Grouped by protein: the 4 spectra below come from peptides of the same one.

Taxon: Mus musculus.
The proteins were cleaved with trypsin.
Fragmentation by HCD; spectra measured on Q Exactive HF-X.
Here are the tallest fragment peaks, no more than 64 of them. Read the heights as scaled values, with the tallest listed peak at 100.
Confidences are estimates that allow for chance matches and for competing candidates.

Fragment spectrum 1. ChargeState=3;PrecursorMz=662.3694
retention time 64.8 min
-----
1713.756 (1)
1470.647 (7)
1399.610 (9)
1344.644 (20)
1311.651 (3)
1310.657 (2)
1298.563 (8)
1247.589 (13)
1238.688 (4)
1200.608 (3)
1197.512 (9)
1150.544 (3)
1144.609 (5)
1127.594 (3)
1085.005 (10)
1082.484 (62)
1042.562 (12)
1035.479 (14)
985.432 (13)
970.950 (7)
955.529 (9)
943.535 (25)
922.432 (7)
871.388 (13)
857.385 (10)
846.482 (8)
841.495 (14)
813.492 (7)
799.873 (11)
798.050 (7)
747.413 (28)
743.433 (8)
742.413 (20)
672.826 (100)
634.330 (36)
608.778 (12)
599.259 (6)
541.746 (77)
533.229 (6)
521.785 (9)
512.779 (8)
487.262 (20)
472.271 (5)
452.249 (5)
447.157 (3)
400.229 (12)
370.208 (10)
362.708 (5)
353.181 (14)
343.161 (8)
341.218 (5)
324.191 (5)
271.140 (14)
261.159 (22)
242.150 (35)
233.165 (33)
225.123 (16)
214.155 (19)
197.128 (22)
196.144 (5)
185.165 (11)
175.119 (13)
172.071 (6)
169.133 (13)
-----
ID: RGLSLGSAVNSPVLFSPAGR, secure, 99%
Fragment ions:
-----
1713.756 (1) unassigned
1470.647 (7) unassigned
1399.610 (9) unassigned
1344.644 (20) unassigned
1311.651 (3) unassigned
1310.657 (2) unassigned
1298.563 (8) unassigned
1247.589 (13) unassigned
1238.688 (4) b13
1200.608 (3) unassigned
1197.512 (9) unassigned
1150.544 (3) unassigned
1144.609 (5) y11
1127.594 (3) unassigned
1085.005 (10) unassigned
1082.484 (62) unassigned
1042.562 (12) b11
1035.479 (14) unassigned
985.432 (13) unassigned
970.950 (7) unassigned
955.529 (9) b10
943.535 (25) y9
922.432 (7) unassigned
871.388 (13) unassigned
857.385 (10) unassigned
846.482 (8) y8
841.495 (14) b9
813.492 (7) a9
799.873 (11) unassigned
798.050 (7) unassigned
747.413 (28) y7
743.433 (8) unassigned
742.413 (20) b8
672.826 (100) unassigned
634.330 (36) y6
608.778 (12) unassigned
599.259 (6) unassigned
541.746 (77) unassigned
533.229 (6) unassigned
521.785 (9) b11 2+
512.779 (8) b11-H2O 2+
487.262 (20) y5
472.271 (5) y9 2+
452.249 (5) unassigned
447.157 (3) unassigned
400.229 (12) y4
370.208 (10) unassigned
362.708 (5) b8-H2O 2+
353.181 (14) unassigned
343.161 (8) unassigned
341.218 (5) unassigned
324.191 (5) unassigned
271.140 (14) unassigned
261.159 (22) unassigned
242.150 (35) unassigned
233.165 (33) unassigned
225.123 (16) unassigned
214.155 (19) unassigned
197.128 (22) unassigned
196.144 (5) unassigned
185.165 (11) unassigned
175.119 (13) y1
172.071 (6) unassigned
169.133 (13) unassigned
-----

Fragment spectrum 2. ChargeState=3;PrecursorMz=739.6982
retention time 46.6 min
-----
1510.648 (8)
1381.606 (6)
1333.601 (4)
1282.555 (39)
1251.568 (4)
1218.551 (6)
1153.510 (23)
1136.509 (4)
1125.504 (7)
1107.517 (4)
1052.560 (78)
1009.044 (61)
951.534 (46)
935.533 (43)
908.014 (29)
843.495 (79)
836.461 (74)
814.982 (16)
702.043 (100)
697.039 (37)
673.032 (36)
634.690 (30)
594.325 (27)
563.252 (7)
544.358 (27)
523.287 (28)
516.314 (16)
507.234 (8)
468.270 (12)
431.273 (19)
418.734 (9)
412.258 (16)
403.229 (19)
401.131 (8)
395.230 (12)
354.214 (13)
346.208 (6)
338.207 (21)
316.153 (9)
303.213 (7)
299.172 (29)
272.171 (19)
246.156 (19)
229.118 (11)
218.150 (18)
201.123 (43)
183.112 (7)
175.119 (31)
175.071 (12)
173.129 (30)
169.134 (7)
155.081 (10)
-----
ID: SSDQERYSSLEVEYLQKR, secure, 99%
Fragment ions:
-----
1510.648 (8) b13
1381.606 (6) unassigned
1333.601 (4) unassigned
1282.555 (39) b11
1251.568 (4) unassigned
1218.551 (6) unassigned
1153.510 (23) b10
1136.509 (4) unassigned
1125.504 (7) unassigned
1107.517 (4) unassigned
1052.560 (78) unassigned
1009.044 (61) unassigned
951.534 (46) unassigned
935.533 (43) y7
908.014 (29) unassigned
843.495 (79) unassigned
836.461 (74) y6
814.982 (16) unassigned
702.043 (100) unassigned
697.039 (37) unassigned
673.032 (36) unassigned
634.690 (30) unassigned
594.325 (27) unassigned
563.252 (7) unassigned
544.358 (27) y4
523.287 (28) unassigned
516.314 (16) unassigned
507.234 (8) unassigned
468.270 (12) y7 2+
431.273 (19) y3
418.734 (9) y6 2+
412.258 (16) unassigned
403.229 (19) unassigned
401.131 (8) b4-NH3
395.230 (12) unassigned
354.214 (13) y5 2+
346.208 (6) unassigned
338.207 (21) unassigned
316.153 (9) unassigned
303.213 (7) y2
299.172 (29) unassigned
272.171 (19) unassigned
246.156 (19) unassigned
229.118 (11) unassigned
218.150 (18) unassigned
201.123 (43) unassigned
183.112 (7) unassigned
175.119 (31) y1
175.071 (12) b2
173.129 (30) unassigned
169.134 (7) unassigned
155.081 (10) unassigned
-----

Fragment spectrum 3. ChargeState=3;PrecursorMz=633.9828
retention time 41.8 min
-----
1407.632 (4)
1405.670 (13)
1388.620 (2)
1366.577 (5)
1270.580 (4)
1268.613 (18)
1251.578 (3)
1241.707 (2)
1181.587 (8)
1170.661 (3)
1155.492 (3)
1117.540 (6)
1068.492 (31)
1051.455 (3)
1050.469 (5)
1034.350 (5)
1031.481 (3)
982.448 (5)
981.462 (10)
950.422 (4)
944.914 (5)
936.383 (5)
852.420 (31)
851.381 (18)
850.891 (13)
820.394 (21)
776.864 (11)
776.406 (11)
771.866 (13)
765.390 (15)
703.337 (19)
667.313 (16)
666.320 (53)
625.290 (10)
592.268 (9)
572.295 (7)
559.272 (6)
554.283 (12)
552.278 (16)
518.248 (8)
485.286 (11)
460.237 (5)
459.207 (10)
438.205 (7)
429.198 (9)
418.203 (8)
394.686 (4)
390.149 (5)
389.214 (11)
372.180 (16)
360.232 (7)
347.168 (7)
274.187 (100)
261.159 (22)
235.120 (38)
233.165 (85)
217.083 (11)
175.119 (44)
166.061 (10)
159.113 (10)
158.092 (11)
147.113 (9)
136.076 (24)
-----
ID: IFPHHSISESVNYDVR, secure, 99%
Fragment ions:
-----
1407.632 (4) unassigned
1405.670 (13) y12
1388.620 (2) unassigned
1366.577 (5) unassigned
1270.580 (4) unassigned
1268.613 (18) y11
1251.578 (3) y11-NH3
1241.707 (2) unassigned
1181.587 (8) y10
1170.661 (3) unassigned
1155.492 (3) unassigned
1117.540 (6) b10-H2O
1068.492 (31) y9
1051.455 (3) unassigned
1050.469 (5) unassigned
1034.350 (5) unassigned
1031.481 (3) unassigned
982.448 (5) unassigned
981.462 (10) y8
950.422 (4) unassigned
944.914 (5) unassigned
936.383 (5) unassigned
852.420 (31) y7
851.381 (18) unassigned
850.891 (13) unassigned
820.394 (21) y14 2+
776.864 (11) unassigned
776.406 (11) unassigned
771.866 (13) y13 2+
765.390 (15) y6
703.337 (19) y12 2+
667.313 (16) unassigned
666.320 (53) y5
625.290 (10) unassigned
592.268 (9) unassigned
572.295 (7) int. PHHSI
559.272 (6) b10-H2O 2+
554.283 (12) unassigned
552.278 (16) y4
518.248 (8) unassigned
485.286 (11) unassigned
460.237 (5) unassigned
459.207 (10) int. PHHS
438.205 (7) unassigned
429.198 (9) unassigned
418.203 (8) y7-NH3 2+
394.686 (4) unassigned
390.149 (5) unassigned
389.214 (11) y3
372.180 (16) int. PHH
360.232 (7) unassigned
347.168 (7) unassigned
274.187 (100) y2
261.159 (22) b2
235.120 (38) int. PH
233.165 (85) a2
217.083 (11) int. SE
175.119 (44) y1
166.061 (10) unassigned
159.113 (10) unassigned
158.092 (11) y1-NH3
147.113 (9) unassigned
136.076 (24) immonium Y
-----

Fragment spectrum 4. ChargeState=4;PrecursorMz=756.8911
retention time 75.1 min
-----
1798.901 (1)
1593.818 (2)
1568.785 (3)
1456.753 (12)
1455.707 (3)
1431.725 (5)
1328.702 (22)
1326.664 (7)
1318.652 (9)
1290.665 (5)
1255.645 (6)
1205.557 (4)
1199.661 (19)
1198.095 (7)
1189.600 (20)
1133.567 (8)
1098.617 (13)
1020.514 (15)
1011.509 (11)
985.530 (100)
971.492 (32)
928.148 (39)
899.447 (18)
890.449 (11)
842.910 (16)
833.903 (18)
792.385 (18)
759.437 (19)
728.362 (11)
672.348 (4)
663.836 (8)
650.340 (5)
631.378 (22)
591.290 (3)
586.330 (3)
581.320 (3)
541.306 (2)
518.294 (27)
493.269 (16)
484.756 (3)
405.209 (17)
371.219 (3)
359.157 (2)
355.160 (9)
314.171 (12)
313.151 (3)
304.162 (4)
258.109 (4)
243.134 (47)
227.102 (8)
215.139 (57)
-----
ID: IEAMAEQERFLLHQETLPEQLLTER, secure, 99%
Fragment ions:
-----
1798.901 (1) unassigned
1593.818 (2) y13
1568.785 (3) b13
1456.753 (12) y12
1455.707 (3) unassigned
1431.725 (5) b12
1328.702 (22) y11
1326.664 (7) unassigned
1318.652 (9) b11
1290.665 (5) y21 2+
1255.645 (6) unassigned
1205.557 (4) b10
1199.661 (19) y10
1198.095 (7) unassigned
1189.600 (20) unassigned
1133.567 (8) b19 2+
1098.617 (13) y9
1020.514 (15) b17 2+
1011.509 (11) b17-H2O 2+
985.530 (100) y8
971.492 (32) unassigned
928.148 (39) y23 3+
899.447 (18) unassigned
890.449 (11) unassigned
842.910 (16) unassigned
833.903 (18) unassigned
792.385 (18) unassigned
759.437 (19) y6
728.362 (11) unassigned
672.348 (4) unassigned
663.836 (8) unassigned
650.340 (5) unassigned
631.378 (22) y5
591.290 (3) unassigned
586.330 (3) unassigned
581.320 (3) unassigned
541.306 (2) unassigned
518.294 (27) y4
493.269 (16) y8 2+
484.756 (3) y8-NH3 2+
405.209 (17) y3
371.219 (3) y6-H2O 2+
359.157 (2) int. QET
355.160 (9) int. PEQ
314.171 (12) b3
313.151 (3) unassigned
304.162 (4) y2
258.109 (4) int. EQ
243.134 (47) b2
227.102 (8) int. PE
215.139 (57) a2
-----

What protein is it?
Nuclear pore complex protein Nup133 (Nup133, Q8R0G9).

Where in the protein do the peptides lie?
RGLSLGSAVNSPVLFSPAGR (34-53), IFPHHSISESVNYDVR (66-81), SSDQERYSSLEVEYLQKR (825-842), IEAMAEQERFLLHQETLPEQLLTER (991-1015).

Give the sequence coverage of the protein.
In residues: 79 of 1155, or 7%.